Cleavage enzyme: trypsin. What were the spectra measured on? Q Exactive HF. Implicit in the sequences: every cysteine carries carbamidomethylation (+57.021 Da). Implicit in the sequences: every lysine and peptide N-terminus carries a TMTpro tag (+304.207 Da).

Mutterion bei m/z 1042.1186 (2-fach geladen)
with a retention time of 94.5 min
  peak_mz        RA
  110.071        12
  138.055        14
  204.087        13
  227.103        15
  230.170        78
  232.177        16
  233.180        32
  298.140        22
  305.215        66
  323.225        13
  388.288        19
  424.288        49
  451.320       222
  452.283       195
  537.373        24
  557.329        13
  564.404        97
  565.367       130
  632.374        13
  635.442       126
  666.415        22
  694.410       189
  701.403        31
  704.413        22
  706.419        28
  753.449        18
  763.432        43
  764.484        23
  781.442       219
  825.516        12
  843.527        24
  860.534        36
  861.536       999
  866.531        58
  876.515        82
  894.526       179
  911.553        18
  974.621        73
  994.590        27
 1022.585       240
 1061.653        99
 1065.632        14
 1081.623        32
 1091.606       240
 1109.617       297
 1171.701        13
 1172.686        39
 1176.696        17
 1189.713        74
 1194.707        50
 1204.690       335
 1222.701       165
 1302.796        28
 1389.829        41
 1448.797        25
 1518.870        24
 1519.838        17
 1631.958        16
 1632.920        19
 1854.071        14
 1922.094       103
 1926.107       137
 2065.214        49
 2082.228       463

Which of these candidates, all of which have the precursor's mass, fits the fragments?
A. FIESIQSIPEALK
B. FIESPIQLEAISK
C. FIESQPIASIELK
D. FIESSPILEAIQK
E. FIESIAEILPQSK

Result: A, FIESIQSIPEALK. Ion types: b and y; matched: 23 for A, 10 for B, 12 for C, 10 for D and 13 for E.

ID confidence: near certain
Peak assignments:
internal-PE: 227.103
internal-PEA: 298.140
tag ion: 305.215
a1: 424.288
y1: 451.320
b1: 452.283
a2: 537.373
y2: 564.404
b2: 565.367
y3: 635.442
a3: 666.415
b3: 694.410
a4: 753.449
b4-H2O: 763.432
y4: 764.484
b4: 781.442
y5-H2O: 843.527
y5: 861.536
a5: 866.531
b5-H2O: 876.515
b5: 894.526
y6: 974.621
a6: 994.590
b6: 1022.585
y7: 1061.653
a7: 1081.623
b7-H2O: 1091.606
b7: 1109.617
y8-H2O: 1171.701
y8-NH3: 1172.686
y8: 1189.713
a8: 1194.707
b8-H2O: 1204.690
b8: 1222.701
y9: 1302.796
y10: 1389.829
b10: 1448.797
y11: 1518.870
b11: 1519.838
y12: 1631.958
b12: 1632.920